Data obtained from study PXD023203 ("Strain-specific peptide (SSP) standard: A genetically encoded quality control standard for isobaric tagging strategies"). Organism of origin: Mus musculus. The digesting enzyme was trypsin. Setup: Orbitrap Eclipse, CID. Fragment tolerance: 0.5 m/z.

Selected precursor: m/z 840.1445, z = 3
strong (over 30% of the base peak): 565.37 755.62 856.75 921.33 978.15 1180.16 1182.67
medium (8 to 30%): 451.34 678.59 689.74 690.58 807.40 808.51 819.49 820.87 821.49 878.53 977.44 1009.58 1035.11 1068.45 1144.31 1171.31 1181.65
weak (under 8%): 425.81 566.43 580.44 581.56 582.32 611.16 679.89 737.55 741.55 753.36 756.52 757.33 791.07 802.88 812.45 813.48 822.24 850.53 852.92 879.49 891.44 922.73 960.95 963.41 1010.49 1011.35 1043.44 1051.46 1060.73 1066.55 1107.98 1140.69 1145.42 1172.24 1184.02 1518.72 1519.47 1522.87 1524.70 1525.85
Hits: {"[TMTpro]-K[TMTpro]LPSQSEMMAEINK[TMTpro]": "confident, 99%"}
Theoretical neutral mass: 2517.4117 Da
Matched intensity: 49%
Taxon: Mus musculus
Observed mass: 2517.412 Da
Order not shown by the fragments: P3-E7
Explained peaks:
b(2)++ 425.81
y(1) 451.34
y(2) 565.37
y(2) iso1 566.43
y(3) 678.59
b(7)++ 689.74
b(1) 737.55
b(8)++ 755.62
y(4) 807.40
y(4) iso1 808.51
b(9)++ 820.87
b(2) 850.53
b(10)++ 856.75
y(5) 878.53
y(5) iso1 879.49
y(13)++ 891.44
b(11)++ 921.33
b(12)++ 977.44
y(6) 1009.58
y(6) iso1 1010.49
y(7) 1140.69